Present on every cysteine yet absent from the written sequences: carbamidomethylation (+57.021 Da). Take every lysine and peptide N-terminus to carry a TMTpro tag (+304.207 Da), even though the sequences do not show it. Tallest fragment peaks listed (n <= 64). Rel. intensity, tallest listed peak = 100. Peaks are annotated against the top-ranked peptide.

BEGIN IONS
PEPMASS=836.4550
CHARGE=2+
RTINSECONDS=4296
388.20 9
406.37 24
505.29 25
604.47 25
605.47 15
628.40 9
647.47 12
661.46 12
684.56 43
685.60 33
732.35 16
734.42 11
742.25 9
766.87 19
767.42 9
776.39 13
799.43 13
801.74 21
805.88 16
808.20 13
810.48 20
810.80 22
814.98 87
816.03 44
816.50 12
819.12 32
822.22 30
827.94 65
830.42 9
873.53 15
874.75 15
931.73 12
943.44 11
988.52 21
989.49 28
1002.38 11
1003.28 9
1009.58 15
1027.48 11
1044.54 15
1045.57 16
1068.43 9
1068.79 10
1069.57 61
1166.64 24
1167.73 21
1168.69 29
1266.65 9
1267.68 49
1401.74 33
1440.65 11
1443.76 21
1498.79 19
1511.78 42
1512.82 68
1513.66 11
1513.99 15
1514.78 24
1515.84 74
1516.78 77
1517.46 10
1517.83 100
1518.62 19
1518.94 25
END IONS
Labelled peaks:
406.37,b1
628.40,y5
830.42,y7
931.73,y8
943.44,b6
1002.38,y9
1044.54,b7
1266.65,y11
Best candidate: TTYATTTPGWLR
Assignment confidence: probable, 90%
Modified residues: only the fixed ones
Formula: C70[13C]7H119N17[15N]2O22
Calculated monoisotopic mass: 1670.8953 Da
Error: +0.1 ppm
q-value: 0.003
Measured neutral mass: 1670.895 Da

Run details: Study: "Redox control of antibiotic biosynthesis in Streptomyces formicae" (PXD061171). The sample analysed here came from Streptomyces formicae. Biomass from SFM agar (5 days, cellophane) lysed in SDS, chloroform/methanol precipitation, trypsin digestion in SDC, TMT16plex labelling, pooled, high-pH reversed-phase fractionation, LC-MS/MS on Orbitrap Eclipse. Sample details: material: whole-cell biomass; medium: SFM agar; time: 5 days growth. The sample was digested using trypsin. These are CID spectra acquired on Orbitrap Eclipse. Fragment masses are of low resolution, good to about 0.5 m/z.